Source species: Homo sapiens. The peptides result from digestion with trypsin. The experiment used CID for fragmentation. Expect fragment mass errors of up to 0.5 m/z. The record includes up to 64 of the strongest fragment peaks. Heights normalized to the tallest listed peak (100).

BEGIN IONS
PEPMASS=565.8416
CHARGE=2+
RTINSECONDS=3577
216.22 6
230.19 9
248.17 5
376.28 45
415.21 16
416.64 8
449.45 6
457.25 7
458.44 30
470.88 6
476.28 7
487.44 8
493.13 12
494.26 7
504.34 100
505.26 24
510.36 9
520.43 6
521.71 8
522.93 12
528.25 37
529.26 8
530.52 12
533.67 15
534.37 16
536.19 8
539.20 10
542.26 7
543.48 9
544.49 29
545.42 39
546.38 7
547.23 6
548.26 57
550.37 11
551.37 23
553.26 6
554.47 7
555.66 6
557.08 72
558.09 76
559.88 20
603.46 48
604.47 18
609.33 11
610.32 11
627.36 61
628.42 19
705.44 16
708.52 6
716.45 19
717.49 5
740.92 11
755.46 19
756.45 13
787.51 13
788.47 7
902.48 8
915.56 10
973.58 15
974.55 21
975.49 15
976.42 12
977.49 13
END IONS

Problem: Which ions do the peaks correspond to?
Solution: b(2) 216.22 | y(1) 376.28 | b(4) 415.21 | y(6)++ 458.44 | y(2) 504.34 | y(2) isotope 505.26 | b(5)-H2O 510.36 | b(5) 528.25 | b(5) isotope 529.26 | parent-H2O++ 557.08 | y(3) 603.46 | y(3) isotope 604.47 | b(6)-H2O 609.33 | b(6) 627.36 | b(6) isotope 628.42 | y(4) 716.45 | y(4) isotope 717.49 | b(7) 755.46 | y(5) 787.51 | y(5) isotope 788.47 | y(6) 915.56

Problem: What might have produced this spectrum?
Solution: SQQALVQK[TMT6plex]
Posterior probability: 99%